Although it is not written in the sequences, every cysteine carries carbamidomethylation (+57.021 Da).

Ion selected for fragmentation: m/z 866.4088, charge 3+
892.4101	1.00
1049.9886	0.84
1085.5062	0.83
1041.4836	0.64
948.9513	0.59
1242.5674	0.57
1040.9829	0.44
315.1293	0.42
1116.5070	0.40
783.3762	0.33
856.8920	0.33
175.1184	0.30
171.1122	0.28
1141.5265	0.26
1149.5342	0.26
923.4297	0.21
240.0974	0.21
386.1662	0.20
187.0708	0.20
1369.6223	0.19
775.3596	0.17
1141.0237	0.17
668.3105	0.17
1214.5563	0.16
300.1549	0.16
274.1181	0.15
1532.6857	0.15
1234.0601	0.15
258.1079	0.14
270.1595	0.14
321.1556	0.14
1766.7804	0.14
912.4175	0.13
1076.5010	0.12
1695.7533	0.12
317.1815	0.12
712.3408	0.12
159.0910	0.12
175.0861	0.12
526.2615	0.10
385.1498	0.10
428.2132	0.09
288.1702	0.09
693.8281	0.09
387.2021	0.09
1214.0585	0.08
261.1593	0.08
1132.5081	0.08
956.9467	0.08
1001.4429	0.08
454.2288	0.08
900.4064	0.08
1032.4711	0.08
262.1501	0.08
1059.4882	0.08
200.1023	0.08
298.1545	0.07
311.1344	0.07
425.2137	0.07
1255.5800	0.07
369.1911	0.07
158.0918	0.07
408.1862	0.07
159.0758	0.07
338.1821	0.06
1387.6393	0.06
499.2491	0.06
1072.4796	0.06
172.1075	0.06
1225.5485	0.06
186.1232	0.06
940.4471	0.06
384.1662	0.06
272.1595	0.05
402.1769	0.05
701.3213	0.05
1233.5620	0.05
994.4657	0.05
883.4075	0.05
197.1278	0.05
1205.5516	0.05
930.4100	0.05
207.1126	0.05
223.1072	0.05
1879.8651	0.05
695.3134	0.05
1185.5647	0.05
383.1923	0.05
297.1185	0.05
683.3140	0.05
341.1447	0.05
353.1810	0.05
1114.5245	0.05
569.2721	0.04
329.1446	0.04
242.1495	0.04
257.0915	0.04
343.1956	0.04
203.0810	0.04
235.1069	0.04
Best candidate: IGEQAW(+15.99)IAYYNRGFEAWTSYR (very likely, 90%)
Modifications: oxidation on W6 | Molecular formula: C121H165N31O34 | Mass error: -3.4 ppm | Intensity explained: 82% | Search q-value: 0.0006 | Observed mass: 2596.205 Da
Explained peaks: 892.4101 [y14^2], 1049.9886 [y16^2], 1085.5062 [y17^2], 1041.4836 [y8-H2O], 948.9513 [y15^2], 1242.5674 [y20^2], 1040.9829 [y16-H2O^2], 315.1293 [internal GEQ], 1116.5070 [y9], 783.3762 [y6], 856.8920 [y13^2], 175.1184 [y1], 171.1122 [b2], 1141.5265 [y18-NH3^2+i], 1149.5342 [y18^2], 240.0974 [internal EQ-H2O], 386.1662 [internal GEQA], 187.0708 [internal GE], 1369.6223 [y11-NH3], 775.3596 [y12^2], 1141.0237 [y18-NH3^2], 1214.5563 [y19^2+i], 300.1549 [b3], 274.1181 [internal AW(+15.99)], 1532.6857 [y12-NH3], 1234.0601 [y20-NH3^2], 258.1079 [internal EQ], 321.1556 [y2-NH3], 1766.7804 [y14-NH3], 912.4175 [y7], 1076.5010 [y17-H2O^2], 1695.7533 [y13-NH3], 712.3408 [y5], 159.0910 [imm W], 526.2615 [y4], 428.2132 [b4], 693.8281 [y11^2], 387.2021 [internal AW(+15.99)I], 1214.0585 [y19^2], 1059.4882 [y8], 200.1023 [internal QA], 311.1344 [internal EQA-H2O], 425.2137 [y3], 1255.5800 [y10-NH3], 158.0918 [y1-NH3], 408.1862 [y3-NH3], 159.0758 [internal GE-CO], 338.1821 [y2], 499.2491 [b5], 172.1075 [internal QA-CO], 940.4471 [y15-NH3^2], 272.1595 [a3], 402.1769 [internal QAW(+15.99)], 701.3213 [b6], 1233.5620 [y20-H2O^2], 883.4075 [y14-H2O^2], 1205.5516 [y19-NH3^2], 207.1126 [internal AY-CO], 1879.8651 [y15-NH3], 695.3134 [y5-NH3], 297.1185 [internal GEQ-H2O], 683.3140 [b6-H2O], 329.1446 [internal EQA], 235.1069 [internal AY]

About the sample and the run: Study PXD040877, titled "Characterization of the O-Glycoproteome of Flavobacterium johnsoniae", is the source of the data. Origin (species): Flavobacterium johnsoniae UW101. Recorded for this sample: strain: UW101; extract: SDS-PAGE gel bands, trypsin digest. Protease used: trypsin. The mass spectrometer was Orbitrap Fusion Lumos.